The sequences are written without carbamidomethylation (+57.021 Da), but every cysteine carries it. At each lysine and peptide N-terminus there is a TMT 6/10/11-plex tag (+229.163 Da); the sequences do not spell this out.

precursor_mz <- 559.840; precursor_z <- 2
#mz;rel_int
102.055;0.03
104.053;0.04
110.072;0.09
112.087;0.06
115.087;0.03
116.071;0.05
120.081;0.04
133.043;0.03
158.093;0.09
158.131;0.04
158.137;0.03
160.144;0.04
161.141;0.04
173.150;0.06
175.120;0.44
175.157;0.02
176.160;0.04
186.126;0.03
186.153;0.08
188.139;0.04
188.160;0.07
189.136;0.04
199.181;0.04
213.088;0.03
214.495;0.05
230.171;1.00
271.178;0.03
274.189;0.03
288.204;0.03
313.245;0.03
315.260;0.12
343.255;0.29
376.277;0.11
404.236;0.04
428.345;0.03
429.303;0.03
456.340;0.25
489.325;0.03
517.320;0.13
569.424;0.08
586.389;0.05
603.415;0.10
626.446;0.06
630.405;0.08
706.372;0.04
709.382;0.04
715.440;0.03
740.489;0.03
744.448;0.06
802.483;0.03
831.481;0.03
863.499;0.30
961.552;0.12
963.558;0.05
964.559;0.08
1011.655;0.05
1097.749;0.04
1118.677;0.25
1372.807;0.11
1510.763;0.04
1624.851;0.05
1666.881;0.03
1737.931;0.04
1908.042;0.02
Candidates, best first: {"SSLINSLR": "99%"}
Modifications: only the fixed ones; Chemical formula: C45[13C]4H88N13[15N]O15; Theoretical neutral mass: 1117.6658 Da; Share of listed intensity explained: 42%; Backbone bonds with an ion: 7 of 7; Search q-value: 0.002; Observed mass: 1117.665 Da; Order taken from the database: none
Annotation:
mz,ion
112.087,immonium R-NH3
158.093,y1-NH3
175.120,y1
230.171,tag ion
271.178,y2-NH3
288.204,y2
404.236,b2
489.325,a3
517.320,b3
630.405,b4
744.448,b5
802.483,y7
831.481,b6
1118.677,parent

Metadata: Sampled organism(s): Homo sapiens. Recorded for this sample: strain: iPSC line with NKX2-1 GFP and SFTPC tdTomato reporters; material: iPSC-derived alveolar epithelial type 2 cells; genotype: doxycycline-inducible KRAS G12D in AAVS1; extract: whole proteome; tmt mix: doxycycline vs vehicle. Digestion enzyme: trypsin. Data acquired on Q Exactive HF-X. Fragments with a clear isotope pattern were recalculated as singly charged ions.